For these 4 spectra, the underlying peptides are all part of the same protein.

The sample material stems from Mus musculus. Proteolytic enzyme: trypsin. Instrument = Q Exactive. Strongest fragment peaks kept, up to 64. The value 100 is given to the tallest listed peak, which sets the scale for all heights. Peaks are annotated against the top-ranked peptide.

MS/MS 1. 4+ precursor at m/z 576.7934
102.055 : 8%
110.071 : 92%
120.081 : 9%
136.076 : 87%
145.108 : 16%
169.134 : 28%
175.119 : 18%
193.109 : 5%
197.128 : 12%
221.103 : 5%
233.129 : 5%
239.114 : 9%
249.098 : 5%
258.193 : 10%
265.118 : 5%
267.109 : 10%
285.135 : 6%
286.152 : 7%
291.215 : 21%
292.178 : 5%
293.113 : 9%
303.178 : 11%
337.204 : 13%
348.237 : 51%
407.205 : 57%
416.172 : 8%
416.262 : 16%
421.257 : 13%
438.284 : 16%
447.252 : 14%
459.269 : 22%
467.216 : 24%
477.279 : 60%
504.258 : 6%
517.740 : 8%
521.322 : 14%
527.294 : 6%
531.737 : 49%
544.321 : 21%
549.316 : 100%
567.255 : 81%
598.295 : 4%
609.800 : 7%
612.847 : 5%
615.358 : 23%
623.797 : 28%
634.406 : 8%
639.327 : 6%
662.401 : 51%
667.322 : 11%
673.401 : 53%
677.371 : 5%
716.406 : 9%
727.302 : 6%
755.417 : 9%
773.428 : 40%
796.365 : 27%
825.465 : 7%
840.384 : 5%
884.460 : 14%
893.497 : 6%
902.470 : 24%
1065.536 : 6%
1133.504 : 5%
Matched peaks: 102.055 imm(E); 110.071 imm(H); 120.081 imm(F); 136.076 imm(Y); 145.108 cleaved tag; 169.134 internal PV-CO; 197.128 internal PV; 221.103 internal HT-H2O; 239.114 internal HT; 249.098 internal EH-H2O; 265.118 internal YE-CO; 267.109 internal EH; 285.135 internal FH; 291.215 y1; 292.178 b1; 293.113 internal YE; 337.204 y5²⁺; 348.237 y2; 407.205 b2; 447.252 y7-H2O²⁺; 459.269 y3-H2O; 467.216 b6²⁺; 477.279 y3; 504.258 b3; 531.737 b7²⁺; 567.255 b8²⁺; 612.847 y10-H2O²⁺; 623.797 b9²⁺; 639.327 a4; 667.322 b4; 673.401 y5; 677.371 y11-H2O²⁺; 727.302 internal PYEHEA; 796.365 b5; 893.497 y7-H2O; 1133.504 b8
Best candidate: (+144.10)-FDPYEHEALFHTPVEGK(+144.10) (prob. 99%)

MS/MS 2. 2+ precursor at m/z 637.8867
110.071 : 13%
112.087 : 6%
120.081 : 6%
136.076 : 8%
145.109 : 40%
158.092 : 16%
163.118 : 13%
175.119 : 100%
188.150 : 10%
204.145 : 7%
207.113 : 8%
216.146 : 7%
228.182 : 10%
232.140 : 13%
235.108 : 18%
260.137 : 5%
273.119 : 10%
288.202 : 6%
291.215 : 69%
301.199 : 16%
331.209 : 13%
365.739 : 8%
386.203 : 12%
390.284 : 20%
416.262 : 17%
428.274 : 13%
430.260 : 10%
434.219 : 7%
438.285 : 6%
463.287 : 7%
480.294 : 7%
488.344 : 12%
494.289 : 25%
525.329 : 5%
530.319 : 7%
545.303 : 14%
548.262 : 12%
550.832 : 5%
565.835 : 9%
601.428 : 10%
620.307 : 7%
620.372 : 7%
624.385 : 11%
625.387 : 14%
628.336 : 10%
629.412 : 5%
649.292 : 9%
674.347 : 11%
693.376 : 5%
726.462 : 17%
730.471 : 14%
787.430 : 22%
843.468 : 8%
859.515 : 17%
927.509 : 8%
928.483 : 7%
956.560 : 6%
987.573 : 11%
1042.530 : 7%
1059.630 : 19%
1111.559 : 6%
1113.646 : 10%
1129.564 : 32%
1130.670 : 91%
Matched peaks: 112.087 imm(R-NH3); 145.109 cleaved tag; 158.092 y1-NH3; 175.119 y1; 188.150 a1; 216.146 b1; 288.202 y2; 365.739 b4²⁺; 416.262 y3; 430.260 b5²⁺; 488.344 b2; 494.289 b6²⁺; 530.319 y7²⁺; 545.303 y4; 550.832 b7²⁺; 601.428 b3; 674.347 y5; 730.471 b4; 787.430 y6; 859.515 b5; 987.573 b6; 1059.630 y7
Best candidate: (+144.10)-AK(+144.10)LEEQLR (prob. 99%)

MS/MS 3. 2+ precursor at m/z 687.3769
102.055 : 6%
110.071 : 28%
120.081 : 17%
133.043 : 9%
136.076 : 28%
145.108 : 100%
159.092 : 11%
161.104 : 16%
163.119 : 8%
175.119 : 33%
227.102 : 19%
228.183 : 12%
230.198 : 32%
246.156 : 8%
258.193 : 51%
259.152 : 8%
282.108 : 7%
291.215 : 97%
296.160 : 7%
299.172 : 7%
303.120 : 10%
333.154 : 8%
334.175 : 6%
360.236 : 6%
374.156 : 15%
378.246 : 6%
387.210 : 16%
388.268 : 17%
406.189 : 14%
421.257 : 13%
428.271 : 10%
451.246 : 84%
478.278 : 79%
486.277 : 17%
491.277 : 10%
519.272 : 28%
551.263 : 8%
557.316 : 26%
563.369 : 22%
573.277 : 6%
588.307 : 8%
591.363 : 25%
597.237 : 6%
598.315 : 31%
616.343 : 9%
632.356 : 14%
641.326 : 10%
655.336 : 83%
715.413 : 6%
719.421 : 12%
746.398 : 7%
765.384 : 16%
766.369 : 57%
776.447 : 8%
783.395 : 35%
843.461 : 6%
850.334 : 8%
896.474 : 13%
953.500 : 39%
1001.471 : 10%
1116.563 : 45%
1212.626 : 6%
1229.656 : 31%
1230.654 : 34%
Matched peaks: 120.081 imm(F); 133.043 imm(C(cam)); 136.076 imm(Y); 145.108 cleaved tag; 230.198 a1; 258.193 b1; 291.215 y1; 299.172 internal GIQ; 333.154 internal QGF; 334.175 internal YGI; 421.257 b2; 451.246 y2; 478.278 b3; 563.369 a4; 591.363 b4; 598.315 y3; 655.336 y4; 719.421 b5; 766.369 y5-NH3; 776.447 b6; 783.395 y5; 896.474 y6; 953.500 y7; 1116.563 y8
Best candidate: (+144.10)-LYGIQGFC(+57.02)K(+144.10) (prob. 99%)

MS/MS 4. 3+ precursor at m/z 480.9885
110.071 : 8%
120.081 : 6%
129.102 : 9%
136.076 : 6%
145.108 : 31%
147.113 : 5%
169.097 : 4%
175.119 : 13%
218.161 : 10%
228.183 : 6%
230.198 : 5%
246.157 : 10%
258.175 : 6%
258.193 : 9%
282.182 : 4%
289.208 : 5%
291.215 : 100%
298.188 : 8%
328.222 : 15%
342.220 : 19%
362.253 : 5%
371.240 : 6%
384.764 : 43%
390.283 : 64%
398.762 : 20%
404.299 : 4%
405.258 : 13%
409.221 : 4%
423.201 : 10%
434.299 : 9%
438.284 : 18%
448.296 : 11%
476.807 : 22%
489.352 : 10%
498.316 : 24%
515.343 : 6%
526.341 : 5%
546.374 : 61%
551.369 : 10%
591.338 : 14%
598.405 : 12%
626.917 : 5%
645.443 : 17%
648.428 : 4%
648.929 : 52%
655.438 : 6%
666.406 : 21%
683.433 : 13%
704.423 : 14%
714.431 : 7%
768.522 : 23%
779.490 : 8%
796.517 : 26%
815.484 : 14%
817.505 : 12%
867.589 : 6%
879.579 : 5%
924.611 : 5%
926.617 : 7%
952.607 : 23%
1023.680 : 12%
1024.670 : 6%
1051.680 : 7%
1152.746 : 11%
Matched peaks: 145.108 cleaved tag; 169.097 internal PA; 218.161 a1; 246.157 b1; 258.175 b3²⁺; 282.182 internal PAL; 291.215 y1; 298.188 b4-NH3²⁺; 342.220 b5²⁺; 390.283 y2; 398.762 b6²⁺; 438.284 internal LRPA; 448.296 b7²⁺; 476.807 b8²⁺; 489.352 y3; 498.316 b3-NH3; 515.343 b3; 526.341 b9²⁺; 546.374 y4; 598.405 y10²⁺; 645.443 y5; 655.438 a5; 666.406 b5-NH3; 683.433 b5; 768.522 a6; 779.490 b6-NH3; 796.517 b6; 924.611 a8; 926.617 y8; 952.607 b8; 1023.680 a9; 1051.680 b9
Best candidate: (+144.10)-TLRPALVGVVK(+144.10) (prob. 99%)

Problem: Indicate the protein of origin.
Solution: GrpE protein homolog 1, mitochondrial (Grpel1, Q99LP6).

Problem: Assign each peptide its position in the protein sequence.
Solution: AKLEEQLR (65-72), LYGIQGFCK (101-109), FDPYEHEALFHTPVEGK (170-186), TLRPALVGVVK (205-215).

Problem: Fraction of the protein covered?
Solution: 45 of 217 residues covered (21%).